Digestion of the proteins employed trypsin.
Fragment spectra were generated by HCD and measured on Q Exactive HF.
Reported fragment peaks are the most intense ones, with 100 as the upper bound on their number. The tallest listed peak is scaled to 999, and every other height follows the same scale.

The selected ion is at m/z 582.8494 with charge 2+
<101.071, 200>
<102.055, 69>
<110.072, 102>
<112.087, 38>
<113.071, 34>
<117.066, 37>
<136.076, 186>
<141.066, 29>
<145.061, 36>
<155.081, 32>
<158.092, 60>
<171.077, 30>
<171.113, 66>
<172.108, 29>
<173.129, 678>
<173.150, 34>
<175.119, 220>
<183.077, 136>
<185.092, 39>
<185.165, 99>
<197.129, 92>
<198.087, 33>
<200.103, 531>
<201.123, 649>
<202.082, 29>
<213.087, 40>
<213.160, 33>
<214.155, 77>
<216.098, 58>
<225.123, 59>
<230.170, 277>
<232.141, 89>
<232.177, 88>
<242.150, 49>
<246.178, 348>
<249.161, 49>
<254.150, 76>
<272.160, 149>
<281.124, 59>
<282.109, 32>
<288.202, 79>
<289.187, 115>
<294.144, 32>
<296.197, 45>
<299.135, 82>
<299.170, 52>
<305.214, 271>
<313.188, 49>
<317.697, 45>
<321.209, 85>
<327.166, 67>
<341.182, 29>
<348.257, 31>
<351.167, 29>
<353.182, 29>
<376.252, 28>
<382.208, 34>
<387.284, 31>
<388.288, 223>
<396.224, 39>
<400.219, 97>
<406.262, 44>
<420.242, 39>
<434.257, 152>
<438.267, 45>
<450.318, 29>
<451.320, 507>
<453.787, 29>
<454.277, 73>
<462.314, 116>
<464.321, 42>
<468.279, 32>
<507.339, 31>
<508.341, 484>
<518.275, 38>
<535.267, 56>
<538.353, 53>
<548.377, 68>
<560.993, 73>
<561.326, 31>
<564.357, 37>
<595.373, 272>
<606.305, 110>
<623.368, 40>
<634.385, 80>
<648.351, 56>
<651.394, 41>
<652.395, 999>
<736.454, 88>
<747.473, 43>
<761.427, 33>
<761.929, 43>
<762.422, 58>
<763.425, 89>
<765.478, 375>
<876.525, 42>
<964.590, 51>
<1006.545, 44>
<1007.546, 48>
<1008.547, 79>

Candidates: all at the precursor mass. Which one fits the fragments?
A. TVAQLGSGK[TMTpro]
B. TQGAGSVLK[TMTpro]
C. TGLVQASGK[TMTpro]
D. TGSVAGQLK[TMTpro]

The answer is A, TVAQLGSGK[TMTpro].

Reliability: 99%
Ion assignments: Q immonium (101.071) | internal-GS-CO (117.066) | internal-GS (145.061) | internal-VA (171.113) | internal-AQ-CO (172.108) | a2 (173.129) | internal-AQ (200.103) | b2 (201.123) | internal-GSG (202.082) | internal-QL-CO (214.155) | internal-QL (242.150) | b3-H2O (254.150) | b3 (272.160) | internal-VAQ (299.170) | tag ion (305.214) | internal-AQL (313.188) | y4-H2O^2 (317.697) | b4-H2O (382.208) | b4 (400.219) | y6-H2O^2 (438.267) | y1 (451.320) | y2 (508.341) | y3 (595.373) | y4-H2O (634.385) | y4 (652.395) | y5-H2O (747.473) | y5 (765.478)